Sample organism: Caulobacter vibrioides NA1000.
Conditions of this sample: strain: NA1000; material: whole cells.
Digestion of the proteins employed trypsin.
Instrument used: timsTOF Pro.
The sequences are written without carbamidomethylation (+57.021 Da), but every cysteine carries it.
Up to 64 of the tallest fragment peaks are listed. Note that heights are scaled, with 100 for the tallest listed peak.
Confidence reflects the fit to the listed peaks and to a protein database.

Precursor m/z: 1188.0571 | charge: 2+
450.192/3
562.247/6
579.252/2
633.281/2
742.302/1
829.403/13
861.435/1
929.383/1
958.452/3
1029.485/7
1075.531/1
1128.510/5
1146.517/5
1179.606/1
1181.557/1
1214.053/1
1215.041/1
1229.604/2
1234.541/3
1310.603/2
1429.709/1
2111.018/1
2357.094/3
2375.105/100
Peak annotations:
b(4)+	450.19
y(6)+	562.25
b(5)+	579.25
y(7)+	633.28
b(6)+	742.30
y(9)+	829.40
b(8)-NH3+	929.38
y(10)+	958.45
y(11)+	1029.49
b(10)-H2O+	1128.51
b(10)+	1146.52
y(13)+	1229.60
y(15)+	1429.71
y(21)+	2111.02
precursor+	2375.11
Possible sequences:
* TYGQEYGFTVSIAEPVAGGDGEK: 0.99
Modified residues: none
Elemental formula: C105H155N25O38
Mass error: +1.3 ppm
Explained intensity: 91%
Bonds covered: 11 of 22
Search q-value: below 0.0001
Species: Caulobacter vibrioides